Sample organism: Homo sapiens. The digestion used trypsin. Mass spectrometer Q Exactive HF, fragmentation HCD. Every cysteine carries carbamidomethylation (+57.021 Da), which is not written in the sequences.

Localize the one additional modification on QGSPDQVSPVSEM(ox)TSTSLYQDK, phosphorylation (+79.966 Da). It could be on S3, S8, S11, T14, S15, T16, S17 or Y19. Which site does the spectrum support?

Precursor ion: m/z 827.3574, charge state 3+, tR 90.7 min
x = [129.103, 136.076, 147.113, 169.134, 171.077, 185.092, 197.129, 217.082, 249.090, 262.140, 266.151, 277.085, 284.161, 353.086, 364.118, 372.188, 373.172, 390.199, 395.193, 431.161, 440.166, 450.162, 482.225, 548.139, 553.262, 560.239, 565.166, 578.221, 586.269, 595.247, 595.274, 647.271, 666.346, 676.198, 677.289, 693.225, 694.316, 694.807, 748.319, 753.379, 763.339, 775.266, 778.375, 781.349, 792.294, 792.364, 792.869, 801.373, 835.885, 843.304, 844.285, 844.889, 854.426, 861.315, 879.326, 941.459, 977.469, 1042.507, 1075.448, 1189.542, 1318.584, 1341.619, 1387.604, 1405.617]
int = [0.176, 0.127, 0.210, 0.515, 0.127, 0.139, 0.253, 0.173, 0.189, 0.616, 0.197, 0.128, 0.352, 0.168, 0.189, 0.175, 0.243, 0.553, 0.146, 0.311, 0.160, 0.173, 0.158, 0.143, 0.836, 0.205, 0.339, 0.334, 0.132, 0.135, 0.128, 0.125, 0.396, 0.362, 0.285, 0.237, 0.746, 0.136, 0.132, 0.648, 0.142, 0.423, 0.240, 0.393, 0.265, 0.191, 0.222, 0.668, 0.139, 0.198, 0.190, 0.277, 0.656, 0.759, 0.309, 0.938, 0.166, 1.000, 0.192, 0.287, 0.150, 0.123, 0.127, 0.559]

Looking at b5 at 565.166, b7 at 792.294 and y15²⁺ at 844.889, the match is with S3, not with S8. Putting the modification on S3 matches b5 at 565.166, y14²⁺ at 801.373 and y12 at 1405.617; putting it on S11 does not. y14²⁺ at 801.373, y9 at 1042.507 and y12 at 1405.617 can be explained by S3 but not by T14. Answer: S3 (QGS(ph)PDQVSPVSEM(ox)TSTSLYQDK).

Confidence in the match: 0.99
Fragment ions:
147.113,y1 +K
262.140,y2 +D
390.199,y3 +Q
553.262,y4 +Y
666.346,y5 +L
753.379,y6 +S
854.426,y7 +T
941.459,y8 +S
1042.507,y9 +T
1189.542,y10 +M(ox)
595.274,y10²⁺
1318.584,y11 +E
1405.617,y12 +S
801.373,y14²⁺ +PV
844.889,y15²⁺ +S
353.086,b3 +QGS(ph)
565.166,b5 +PD
693.225,b6 +Q
792.294,b7 +V
879.326,b8 +S
1075.448,b10 +PV
129.103,y1-H2O
372.188,y3-H2O
373.172,y3-NH3
586.269,y10-H2O²⁺
1341.619,y12-CH4SO
1387.604,y12-H2O
792.364,y14-H2O²⁺
835.885,y15-H2O²⁺
548.139,b5-NH3
595.247,b6-H3PO4
676.198,b6-NH3
694.316,b7-H3PO4
775.266,b7-NH3
781.349,b8-H3PO4
861.315,b8-H2O
977.469,b10-H3PO4
169.134,internal PV-CO
185.092,internal SP
197.129,internal PV
217.082,internal SE
249.090,internal M(ox)T
266.151,internal VSP-H2O
277.085,internal EM(ox)
284.161,internal VSP
364.118,internal SEM(ox)
560.239,internal PVSEM(ox)
136.076,immonium Y
792.869,y14-H2O²⁺ 13C